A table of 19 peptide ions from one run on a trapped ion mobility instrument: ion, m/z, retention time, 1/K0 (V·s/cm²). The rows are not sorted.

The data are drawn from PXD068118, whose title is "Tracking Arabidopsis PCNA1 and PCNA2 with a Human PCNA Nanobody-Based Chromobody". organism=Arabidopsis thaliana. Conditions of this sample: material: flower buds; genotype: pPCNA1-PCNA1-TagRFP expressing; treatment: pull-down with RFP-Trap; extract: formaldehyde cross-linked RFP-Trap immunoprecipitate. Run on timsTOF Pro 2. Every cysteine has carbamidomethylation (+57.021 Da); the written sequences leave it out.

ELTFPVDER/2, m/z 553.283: 40.0 min, 1/K0 0.859
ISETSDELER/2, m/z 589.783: 15.2 min, 1/K0 0.891
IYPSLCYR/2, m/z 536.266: 33.3 min, 1/K0 0.862
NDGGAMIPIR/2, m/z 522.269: 32.6 min, 1/K0 0.828
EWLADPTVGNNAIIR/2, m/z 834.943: 57.1 min, 1/K0 1.039
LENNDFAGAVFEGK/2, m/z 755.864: 46.1 min, 1/K0 0.985
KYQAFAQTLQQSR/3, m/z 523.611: 23.3 min, 1/K0 0.781
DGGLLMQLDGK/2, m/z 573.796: 50.7 min, 1/K0 0.867
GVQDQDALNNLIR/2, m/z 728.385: 46.8 min, 1/K0 0.977
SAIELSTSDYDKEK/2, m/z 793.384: 22.8 min, 1/K0 1.083
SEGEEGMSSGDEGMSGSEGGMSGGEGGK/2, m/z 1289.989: 15.9 min, 1/K0 1.219
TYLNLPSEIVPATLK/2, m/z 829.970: 69.8 min, 1/K0 1.072
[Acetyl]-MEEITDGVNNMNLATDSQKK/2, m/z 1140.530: 58.3 min, 1/K0 1.217
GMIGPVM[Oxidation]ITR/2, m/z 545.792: 40.4 min, 1/K0 0.864
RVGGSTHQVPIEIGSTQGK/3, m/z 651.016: 21.4 min, 1/K0 0.857
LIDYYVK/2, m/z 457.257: 30.2 min, 1/K0 0.804
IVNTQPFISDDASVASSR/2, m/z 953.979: 40.4 min, 1/K0 1.115
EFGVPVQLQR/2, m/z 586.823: 45.9 min, 1/K0 0.876
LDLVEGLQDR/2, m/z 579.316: 45.3 min, 1/K0 0.882